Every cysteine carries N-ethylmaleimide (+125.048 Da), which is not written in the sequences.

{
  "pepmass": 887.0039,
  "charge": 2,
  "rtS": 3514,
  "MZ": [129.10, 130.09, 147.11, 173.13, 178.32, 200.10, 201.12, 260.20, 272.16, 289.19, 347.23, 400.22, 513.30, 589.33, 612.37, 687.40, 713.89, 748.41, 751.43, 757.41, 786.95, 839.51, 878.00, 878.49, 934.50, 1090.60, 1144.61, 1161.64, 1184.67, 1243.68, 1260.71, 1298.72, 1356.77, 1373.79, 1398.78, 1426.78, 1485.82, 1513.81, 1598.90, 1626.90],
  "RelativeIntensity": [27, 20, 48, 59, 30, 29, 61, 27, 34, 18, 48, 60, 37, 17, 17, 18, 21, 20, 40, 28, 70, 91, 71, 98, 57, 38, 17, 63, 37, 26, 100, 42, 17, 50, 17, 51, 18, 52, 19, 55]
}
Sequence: SLAQIVARPTFNQSLK
P(correct): 99%
Other possibilities: none
Share of listed intensity explained: 97%; Cleavages seen: 12 of 15; Observed mass: 1771.993 Da; Stretches of unproven order: S1-L2, P9-F11
Marked peaks: 147.11 = y1, 260.20 = y2, 347.23 = y3, 589.33 = y5, 934.50 = y8, 1090.60 = y9, 1161.64 = y10, 1260.71 = y11, 1373.79 = y12, 687.40 = y12++, 751.43 = y13++, 786.95 = y14++, 201.12 = b2, 272.16 = b3, 400.22 = b4, 513.30 = b5, 612.37 = b6, 839.51 = b8, 1184.67 = b11, 1298.72 = b12, 1426.78 = b13, 713.89 = b13++, 1513.81 = b14, 757.41 = b14++, 1626.90 = b15, 129.10 = y1-H2O, 130.09 = y1-NH3, 1144.61 = y10-NH3, 1243.68 = y11-NH3, 1356.77 = y12-NH3, 748.41 = b14-H2O++, 173.13 = a2, 1398.78 = a13, 1485.82 = a14, 1598.90 = a15, 878.00 = precursor-H2O++, 878.49 = precursor-NH3++, 200.10 = int(AQ)

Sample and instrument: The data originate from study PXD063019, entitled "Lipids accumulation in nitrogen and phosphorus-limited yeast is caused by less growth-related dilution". The study covers Yarrowia lipolytica and Rhodotorula toruloides. Recorded for this sample: strain: IFO0880; material: cells; method: label-free data-dependent acquisition, Orbitrap Fusion Lumos. The sample was digested using trypsin. Fragmentation mode: HCD.